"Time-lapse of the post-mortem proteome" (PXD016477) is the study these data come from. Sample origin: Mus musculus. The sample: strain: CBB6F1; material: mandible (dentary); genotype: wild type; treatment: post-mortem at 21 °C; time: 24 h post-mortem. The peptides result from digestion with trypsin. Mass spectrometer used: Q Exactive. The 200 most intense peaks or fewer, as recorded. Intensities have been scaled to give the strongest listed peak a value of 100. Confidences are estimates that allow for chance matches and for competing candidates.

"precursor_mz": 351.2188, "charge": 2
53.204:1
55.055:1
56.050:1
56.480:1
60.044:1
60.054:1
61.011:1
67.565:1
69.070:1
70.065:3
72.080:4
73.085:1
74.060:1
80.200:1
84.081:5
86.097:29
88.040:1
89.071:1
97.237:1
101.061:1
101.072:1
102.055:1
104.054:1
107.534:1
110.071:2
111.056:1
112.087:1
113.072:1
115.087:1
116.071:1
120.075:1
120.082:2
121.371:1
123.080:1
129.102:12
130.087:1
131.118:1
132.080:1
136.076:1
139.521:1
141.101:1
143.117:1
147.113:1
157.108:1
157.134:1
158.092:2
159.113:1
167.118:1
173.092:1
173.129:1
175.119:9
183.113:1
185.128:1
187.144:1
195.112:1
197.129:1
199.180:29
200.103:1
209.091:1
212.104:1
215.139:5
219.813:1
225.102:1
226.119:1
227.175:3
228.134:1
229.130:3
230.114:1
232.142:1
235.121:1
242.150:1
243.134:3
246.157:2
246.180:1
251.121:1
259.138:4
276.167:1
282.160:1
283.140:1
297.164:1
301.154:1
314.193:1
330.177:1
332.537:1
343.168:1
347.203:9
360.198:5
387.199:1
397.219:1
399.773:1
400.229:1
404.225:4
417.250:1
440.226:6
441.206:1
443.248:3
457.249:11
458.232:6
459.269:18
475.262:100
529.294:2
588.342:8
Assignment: IITAGAR (confidence 80%); alternatively IIATGAR (confidence 10%)
The peaks leave doubt about the order of one residue pair.
Measured neutral mass: 700.423 Da
Ion assignments (top candidate): 74.060 [imm. T], 86.097 [imm. L/I], 112.087 [imm. R-17], 157.108 [y1-18], 158.092 [y1-17], 173.092 [internal TA], 175.119 [y1], 187.144 [internal IT-28], 197.129 [internal IT-18], 199.180 [a2], 200.103 [internal AGA], 212.104 [internal TAG-18], 215.139 [internal IT], 227.175 [b2], 229.130 [y2-17], 230.114 [internal TAG], 246.157 [y2], 457.249 [y5-18], 458.232 [y5-17], 475.262 [y5], 588.342 [y6]